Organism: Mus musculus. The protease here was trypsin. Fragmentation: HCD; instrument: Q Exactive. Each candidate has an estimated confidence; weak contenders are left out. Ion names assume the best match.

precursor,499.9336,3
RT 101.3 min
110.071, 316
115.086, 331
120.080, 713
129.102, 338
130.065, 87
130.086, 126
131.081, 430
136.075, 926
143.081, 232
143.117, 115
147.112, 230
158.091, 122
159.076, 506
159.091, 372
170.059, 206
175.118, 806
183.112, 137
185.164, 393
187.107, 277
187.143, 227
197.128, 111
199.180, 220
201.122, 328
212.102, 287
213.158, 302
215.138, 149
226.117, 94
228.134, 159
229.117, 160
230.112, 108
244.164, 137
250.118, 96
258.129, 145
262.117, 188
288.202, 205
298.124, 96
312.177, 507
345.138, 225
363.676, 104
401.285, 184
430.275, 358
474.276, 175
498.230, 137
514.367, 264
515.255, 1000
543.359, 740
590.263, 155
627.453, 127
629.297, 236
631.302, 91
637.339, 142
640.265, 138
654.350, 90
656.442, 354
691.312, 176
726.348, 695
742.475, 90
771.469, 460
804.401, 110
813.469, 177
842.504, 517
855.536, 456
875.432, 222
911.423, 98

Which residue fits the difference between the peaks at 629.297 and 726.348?
gap=97.051; residue=proline (P); residue mass=97.053

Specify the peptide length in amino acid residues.
The peptide has 13 residues.

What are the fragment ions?
175.118 [y1] | 515.255 [y4] | 258.129 [y4++] | 629.297 [y5] | 726.348 [y6] | 363.676 [y6++] | 911.423 [y8] | 213.158 [b2] | 158.091 [y1-NH3] | 498.230 [y4-NH3] | 185.164 [a2] | 120.080 [immonium F]

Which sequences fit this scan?
1) VLINFNAPNPQDR (very high, 99%)
Apparently also in the isolation window: AAGGNLLILR (2+), giving 143.081 [b2] | 288.202 [y2] | 401.285 [y3] | 514.367 [y4] | 627.453 [y5] | 855.536 [y8]